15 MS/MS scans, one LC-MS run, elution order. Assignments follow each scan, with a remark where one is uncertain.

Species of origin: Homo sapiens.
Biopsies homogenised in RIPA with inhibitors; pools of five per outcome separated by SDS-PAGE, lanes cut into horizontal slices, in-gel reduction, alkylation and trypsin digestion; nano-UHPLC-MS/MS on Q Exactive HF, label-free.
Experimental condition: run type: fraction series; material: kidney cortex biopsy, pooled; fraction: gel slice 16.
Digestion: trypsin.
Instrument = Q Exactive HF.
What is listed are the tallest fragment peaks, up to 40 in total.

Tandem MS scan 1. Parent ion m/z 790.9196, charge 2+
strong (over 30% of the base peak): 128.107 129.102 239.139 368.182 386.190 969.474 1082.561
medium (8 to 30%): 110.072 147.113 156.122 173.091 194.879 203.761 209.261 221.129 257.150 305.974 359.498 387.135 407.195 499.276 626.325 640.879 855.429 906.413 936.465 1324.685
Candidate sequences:
- [Acetyl]-LTEIINTQHENVK, 85%
PTMs: acetylation on the N-terminus
Monoisotopic mass: 1579.8206 Da
Error: +2.6 ppm
Neutral mass: 1579.825 Da
Peak annotations: 110.07 (immonium H), 128.11 (a1), 129.10 (y1-H2O), 147.11 (y1), 239.14 (b2-H2O), 257.15 (b2), 368.18 (b3-H2O), 386.19 (b3), 499.28 (b4), 626.33 (y5), 855.43 (y7), 969.47 (y8), 1082.56 (y9), 1324.69 (y11)

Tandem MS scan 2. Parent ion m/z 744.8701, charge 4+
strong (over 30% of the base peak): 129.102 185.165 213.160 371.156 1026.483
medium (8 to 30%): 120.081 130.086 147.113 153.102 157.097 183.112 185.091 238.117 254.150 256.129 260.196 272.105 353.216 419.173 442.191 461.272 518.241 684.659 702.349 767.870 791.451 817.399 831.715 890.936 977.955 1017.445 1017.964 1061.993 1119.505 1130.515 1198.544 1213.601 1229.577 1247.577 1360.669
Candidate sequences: no peptide assigned
Neutral mass: 2975.451 Da

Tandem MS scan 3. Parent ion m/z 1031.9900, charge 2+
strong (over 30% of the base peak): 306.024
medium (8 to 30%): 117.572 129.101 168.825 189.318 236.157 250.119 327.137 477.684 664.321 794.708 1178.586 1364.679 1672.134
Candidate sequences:
- NYYEQWGKLTDC[Carbamidomethyl]VVMR at M+1, 55%
Neutral mass: 2061.965 Da (M+1 peak)
Peak annotations: 250.12 (a2), 664.32 (y5), 1178.59 (y10), 1364.68 (y11)

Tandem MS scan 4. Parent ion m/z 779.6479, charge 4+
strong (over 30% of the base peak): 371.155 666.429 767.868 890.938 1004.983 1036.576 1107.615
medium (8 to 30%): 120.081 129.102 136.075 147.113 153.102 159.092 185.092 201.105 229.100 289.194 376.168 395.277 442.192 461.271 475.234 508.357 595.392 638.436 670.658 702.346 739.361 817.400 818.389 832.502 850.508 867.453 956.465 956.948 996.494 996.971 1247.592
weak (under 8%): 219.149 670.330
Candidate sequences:
- [Delta:H(2)C(2)]-RVIISAPSADAPMFVMGVNHEKYDNSLK, 80%
Neutral mass: 3114.562 Da
Peak annotations: 120.08 (immonium F), 129.10 (y1-H2O), 136.08 (immonium Y), 147.11 (y1), 185.09 (int PS), 201.11 (int PM-CO), 229.10 (int PM), 289.19 (b5-H2O++), 371.16 (int PSAD), 376.17 (int PMF), 395.28 (b3), 442.19 (int PSADA), 461.27 (y4), 475.23 (int PMFV), 508.36 (b4), 595.39 (b5), 638.44 (a6), 666.43 (b6), 670.33 (y17+++), 670.66 (y17+++ isotope), 702.35 (y12++), 739.36 (y6), 767.87 (y13++), 817.40 (y14++), 832.50 (b8-H2O), 850.51 (b8), 867.45 (y7), 890.94 (y15++), 956.47 (y16++), 996.49 (y8), 1004.98 (y17++), 1036.58 (b10), 1107.62 (b11), 1247.59 (y10)

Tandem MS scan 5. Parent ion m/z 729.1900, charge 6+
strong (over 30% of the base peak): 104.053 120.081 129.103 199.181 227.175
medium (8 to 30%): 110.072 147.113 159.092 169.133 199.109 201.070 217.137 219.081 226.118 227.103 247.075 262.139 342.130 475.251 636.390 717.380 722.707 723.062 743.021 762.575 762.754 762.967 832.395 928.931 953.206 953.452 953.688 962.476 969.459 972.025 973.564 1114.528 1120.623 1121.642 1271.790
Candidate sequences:
- ILMDSPEDADLFHSEEIKAPEKEEFLAWQHDLEVNDK at M+2, 45%
- ILMDSPEDADLFHSEEIKAPEKEEFLAWQ[Deamidated]HDLEVNDK at M+1, 15%
Neutral mass: 4369.096 Da (M+2 peak)
Peak annotations (best match): 104.05 (immonium M), 110.07 (immonium H), 120.08 (immonium F), 129.10 (y1-H2O), 147.11 (y1), 159.09 (immonium W), 199.11 (int PE-CO), 199.18 (a2), 219.08 (int MD-CO), 227.10 (int PE), 227.18 (b2), 247.08 (int MD), 262.14 (y2), 342.13 (int PED), 475.25 (y4), 717.38 (y6), 743.02 (y18+++), 832.40 (y7), 969.46 (y8)

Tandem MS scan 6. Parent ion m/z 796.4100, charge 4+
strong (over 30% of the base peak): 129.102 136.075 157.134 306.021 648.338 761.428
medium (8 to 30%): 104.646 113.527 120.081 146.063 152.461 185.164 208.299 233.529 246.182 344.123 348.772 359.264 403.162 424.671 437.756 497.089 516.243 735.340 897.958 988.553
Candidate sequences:
- AIM[Oxidation]GSGKEDYTGKDVLILGGGDGGILC[Carbamidomethyl]EIVK at M+1, 90%
PTMs: oxidation on M3 and carbamidomethylation on C27
Monoisotopic mass: 3180.6047 Da
Neutral mass: 3181.611 Da (M+1 peak)
Peak annotations: 129.10 (y1-H2O), 136.08 (immonium Y), 157.13 (a2), 246.18 (y2), 359.26 (y3), 437.76 (y7++), 648.34 (y5), 735.34 (b14++), 761.43 (y6), 897.96 (b17++), 988.55 (y9)

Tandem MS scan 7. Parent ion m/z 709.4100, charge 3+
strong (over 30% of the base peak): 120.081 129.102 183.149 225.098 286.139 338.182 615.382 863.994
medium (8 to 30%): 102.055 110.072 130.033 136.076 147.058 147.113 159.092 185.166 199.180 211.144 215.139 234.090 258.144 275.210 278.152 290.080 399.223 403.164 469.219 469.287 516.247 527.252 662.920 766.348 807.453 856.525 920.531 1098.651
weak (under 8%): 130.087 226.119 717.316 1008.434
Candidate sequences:
- DGIILC[Carbamidomethyl]ELINKLQPGSVKK at M+1, 99%
PTMs: carbamidomethylation on C6
Monoisotopic mass: 2124.1977 Da
Neutral mass: 2125.208 Da (M+1 peak)
Peak annotations: 102.06 (immonium E), 129.10 (y1-H2O), 130.09 (y1-NH3), 147.11 (y1), 258.14 (a3), 275.21 (y2), 286.14 (b3), 399.22 (b4), 403.16 (int LC[Carbamidomethyl]E), 516.25 (int ILC[Carbamidomethyl]E), 615.38 (y6), 662.92 (y12++), 807.45 (y14++), 856.53 (y8), 863.99 (y15++), 920.53 (y16++), 1098.65 (y10)

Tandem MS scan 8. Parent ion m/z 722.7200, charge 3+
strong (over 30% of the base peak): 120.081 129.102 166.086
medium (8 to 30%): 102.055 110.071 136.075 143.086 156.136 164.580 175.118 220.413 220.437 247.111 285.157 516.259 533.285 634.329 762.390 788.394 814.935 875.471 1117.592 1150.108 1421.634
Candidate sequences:
- VM[Oxidation]ENGLLFKELLQTPNFR at M+1, 70%
- VM[Oxidation]EN[Deamidated]GLLFKELLQTPNFR, 20%
Neutral mass: 2165.138 Da (M+1 peak)
Peak annotations (best match): 102.06 (immonium E), 120.08 (immonium F), 175.12 (y1), 247.11 (b2), 285.16 (int NGL), 516.26 (y4-NH3), 533.29 (y4), 634.33 (y5), 762.39 (y6), 875.47 (y7), 1117.59 (y9)

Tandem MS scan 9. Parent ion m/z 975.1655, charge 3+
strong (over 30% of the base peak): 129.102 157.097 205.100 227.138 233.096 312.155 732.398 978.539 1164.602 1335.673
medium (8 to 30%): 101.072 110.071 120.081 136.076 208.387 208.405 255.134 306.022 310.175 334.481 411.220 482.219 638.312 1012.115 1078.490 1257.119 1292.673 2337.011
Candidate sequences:
- [Delta:H(2)C(2)]-EVGVYEALKDDSWLKGEFVTTVQQR, 40%
Neutral mass: 2922.475 Da
Peak annotations: 101.07 (immonium Q), 120.08 (immonium F), 129.10 (int VG-CO), 136.08 (immonium Y), 157.10 (int VG), 227.14 (a2), 255.13 (b2), 312.16 (b3), 411.22 (b4), 732.40 (y6), 978.54 (y8), 1164.60 (y10), 1257.12 (y21++), 1292.67 (y11)

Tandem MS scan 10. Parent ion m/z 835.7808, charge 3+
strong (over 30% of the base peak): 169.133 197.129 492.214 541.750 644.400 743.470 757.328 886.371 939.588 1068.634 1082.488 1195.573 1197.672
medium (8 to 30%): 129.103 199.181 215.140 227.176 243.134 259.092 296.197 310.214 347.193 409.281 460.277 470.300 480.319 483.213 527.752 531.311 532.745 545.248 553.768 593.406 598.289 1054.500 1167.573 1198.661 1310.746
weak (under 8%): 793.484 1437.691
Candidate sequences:
- AW[Oxidation]RDPDEPVLLEEPVVLALAEK, 70%
Neutral mass: 2504.321 Da
Peak annotations: 129.10 (y1-H2O), 169.13 (int PV-CO), 197.13 (int PV), 199.18 (int LL-CO), 215.14 (int LE-CO), 227.18 (int LL), 243.13 (int LE), 259.09 (int EE), 296.20 (int PVV), 310.21 (int PVL), 347.19 (y3), 409.28 (int PVVL), 460.28 (y4), 470.30 (y9++), 480.32 (int PVVLA), 483.21 (b8-H2O++), 492.21 (b8++), 531.31 (y5), 532.75 (b9-H2O++), 541.75 (b9++), 545.25 (b4), 593.41 (int PVVLAL), 598.29 (b10++), 644.40 (y6), 743.47 (y7), 757.33 (b6), 886.37 (b7), 939.59 (y9), 1054.50 (a9), 1068.63 (y10), 1082.49 (b9), 1195.57 (b10), 1197.67 (y11), 1310.75 (y12), 1437.69 (b12)

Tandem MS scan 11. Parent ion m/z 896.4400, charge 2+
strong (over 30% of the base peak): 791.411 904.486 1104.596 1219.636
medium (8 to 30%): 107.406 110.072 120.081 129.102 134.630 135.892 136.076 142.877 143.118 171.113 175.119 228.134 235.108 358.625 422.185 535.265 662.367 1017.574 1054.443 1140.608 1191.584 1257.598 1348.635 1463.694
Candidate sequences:
- GLGTDEDSLIE[Methyl]IIC[Carbamidomethyl]SR, 50%
Neutral mass: 1790.865 Da
Peak annotations: 143.12 (a2), 171.11 (b2), 175.12 (y1), 228.13 (b3), 422.19 (y3), 535.27 (y4), 791.41 (y6), 904.49 (y7), 1017.57 (y8), 1104.60 (y9), 1219.64 (y10), 1257.60 (b12), 1463.69 (y12)

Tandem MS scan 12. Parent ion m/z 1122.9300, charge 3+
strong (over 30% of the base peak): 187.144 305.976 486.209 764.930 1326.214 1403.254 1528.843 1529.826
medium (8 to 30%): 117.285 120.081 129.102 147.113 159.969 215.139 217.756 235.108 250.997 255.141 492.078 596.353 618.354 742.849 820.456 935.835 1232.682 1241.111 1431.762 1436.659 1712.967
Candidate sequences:
- GGGGFGAGPGPGGLQSGQTIALPAQGLIEFRDALAK at M+1, 60%
Neutral mass: 3365.768 Da (M+1 peak)
Peak annotations: 120.08 (immonium F), 129.10 (y1-H2O), 147.11 (y1), 187.14 (int TI-CO), 215.14 (int TI), 486.21 (b7-H2O), 764.93 (y14++), 820.46 (y7), 1232.68 (y11), 1326.21 (y26++), 1403.25 (y28++), 1431.76 (y29++), 1528.84 (y14), 1712.97 (y16)

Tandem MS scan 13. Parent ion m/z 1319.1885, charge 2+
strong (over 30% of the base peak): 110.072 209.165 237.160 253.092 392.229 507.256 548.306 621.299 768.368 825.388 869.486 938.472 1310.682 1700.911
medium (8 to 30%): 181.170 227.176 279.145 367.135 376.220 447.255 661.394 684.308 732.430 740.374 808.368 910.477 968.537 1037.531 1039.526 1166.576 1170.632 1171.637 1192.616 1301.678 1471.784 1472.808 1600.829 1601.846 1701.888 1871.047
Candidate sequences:
- [Acetyl]-VIHDNFGIVEGLMTTVHAITATQK, 90%
PTMs: acetylation on the N-terminus
Monoisotopic mass: 2636.3632 Da
Error: -0.3 ppm
Neutral mass: 2636.362 Da
Peak annotations: 110.07 (immonium H), 227.18 (a2), 237.16 (b2-H2O), 253.09 (int HD), 367.14 (int HDN), 376.22 (y3), 392.23 (b3), 447.26 (y4), 507.26 (b4), 548.31 (y5), 621.30 (b5), 661.39 (y6), 732.43 (y7), 740.37 (a6), 768.37 (b6), 808.37 (b7-NH3), 825.39 (b7), 869.49 (y8), 910.48 (a8), 938.47 (b8), 968.54 (y9), 1037.53 (b9), 1166.58 (b10), 1170.63 (y11), 1171.64 (y11 isotope), 1301.68 (y12), 1310.68 (p-NH3++), 1471.78 (y14), 1600.83 (y15)

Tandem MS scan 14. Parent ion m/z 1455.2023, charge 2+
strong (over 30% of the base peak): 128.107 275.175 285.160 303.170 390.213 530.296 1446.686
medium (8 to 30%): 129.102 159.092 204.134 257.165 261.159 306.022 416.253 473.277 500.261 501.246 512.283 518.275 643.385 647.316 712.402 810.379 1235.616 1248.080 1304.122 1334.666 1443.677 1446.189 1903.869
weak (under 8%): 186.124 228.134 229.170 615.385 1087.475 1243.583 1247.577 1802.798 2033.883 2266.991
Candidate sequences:
- [Acetyl]-LFIGGLSFETTEESLRNYYEQWGK, 90%
PTMs: acetylation on the N-terminus
Monoisotopic mass: 2908.3919 Da
Error: -0.7 ppm
Neutral mass: 2908.390 Da
Peak annotations: 128.11 (a1), 129.10 (y1-H2O), 159.09 (immonium W), 186.12 (y2-H2O), 204.13 (y2), 228.13 (int IGG), 261.16 (int FI), 275.18 (a2), 285.16 (b2-H2O), 303.17 (b2), 390.21 (y3), 416.25 (b3), 473.28 (b4), 500.26 (y4-H2O), 501.25 (y4-NH3), 512.28 (b5-H2O), 518.28 (y4), 530.30 (b5), 615.39 (a6), 643.39 (b6), 647.32 (y5), 712.40 (b7-H2O), 810.38 (y6), 1087.48 (y8), 1243.58 (y9), 1247.58 (y21++), 1248.08 (y21++ isotope), 1304.12 (y22++), 1443.68 (y11), 1446.19 (p-H2O++), 1446.69 (p-NH3++), 1903.87 (y15), 2266.99 (y18)

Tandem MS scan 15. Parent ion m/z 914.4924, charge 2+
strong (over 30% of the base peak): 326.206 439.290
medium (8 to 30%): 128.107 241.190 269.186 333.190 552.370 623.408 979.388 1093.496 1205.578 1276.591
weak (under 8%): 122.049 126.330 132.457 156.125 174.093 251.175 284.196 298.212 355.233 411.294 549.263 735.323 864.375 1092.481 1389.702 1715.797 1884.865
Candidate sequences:
- [Acetyl]-ILGILALIDEGETDWK, 90%
PTMs: acetylation on the N-terminus
Monoisotopic mass: 1826.9666 Da
Error: +2.0 ppm
Neutral mass: 1826.970 Da
Peak annotations: 128.11 (a1), 241.19 (a2), 251.18 (b2-H2O), 269.19 (b2), 284.20 (int LGI), 298.21 (a3), 326.21 (b3), 333.19 (y2), 355.23 (int GILA), 411.29 (a4), 439.29 (b4), 549.26 (y4), 552.37 (b5), 623.41 (b6), 735.32 (y6), 864.38 (y7), 979.39 (y8), 1092.48 (y9), 1205.58 (y10), 1276.59 (y11), 1389.70 (y12)